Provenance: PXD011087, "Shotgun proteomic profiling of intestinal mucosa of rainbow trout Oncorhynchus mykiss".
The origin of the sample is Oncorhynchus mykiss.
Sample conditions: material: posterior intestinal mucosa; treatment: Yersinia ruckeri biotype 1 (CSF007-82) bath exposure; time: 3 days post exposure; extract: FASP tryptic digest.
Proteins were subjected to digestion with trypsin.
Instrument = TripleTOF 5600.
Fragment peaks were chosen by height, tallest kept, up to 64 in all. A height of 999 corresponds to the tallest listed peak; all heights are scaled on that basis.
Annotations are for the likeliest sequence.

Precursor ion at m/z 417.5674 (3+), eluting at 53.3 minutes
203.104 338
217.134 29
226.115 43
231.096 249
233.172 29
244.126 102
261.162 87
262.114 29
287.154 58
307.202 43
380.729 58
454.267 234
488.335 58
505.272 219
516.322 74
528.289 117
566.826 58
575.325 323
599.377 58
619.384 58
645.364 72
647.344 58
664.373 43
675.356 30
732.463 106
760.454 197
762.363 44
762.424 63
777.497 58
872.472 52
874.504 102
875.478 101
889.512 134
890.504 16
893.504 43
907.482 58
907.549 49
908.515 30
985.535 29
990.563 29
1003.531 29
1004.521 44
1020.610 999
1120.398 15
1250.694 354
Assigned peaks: 1020.610 is y8, 1250.694 is precursor, 203.104 is a2, 575.325 is y9^2, 231.096 is b2, 454.267 is y7^2, 505.272 is y4, 760.454 is y6, 244.126 is y2-17, 261.162 is int IF, 380.729 is y6^2, 647.344 is b5, 890.504 is y7-17
Peptide call: TEIFRVPFNK
Assignment confidence: 99%
PTMs: none; Molecular formula: C59H91N15O15; Share of listed intensity explained: 64%; Backbone bonds with an ion: 6 of 9; Precursor neutral mass: 1249.680 Da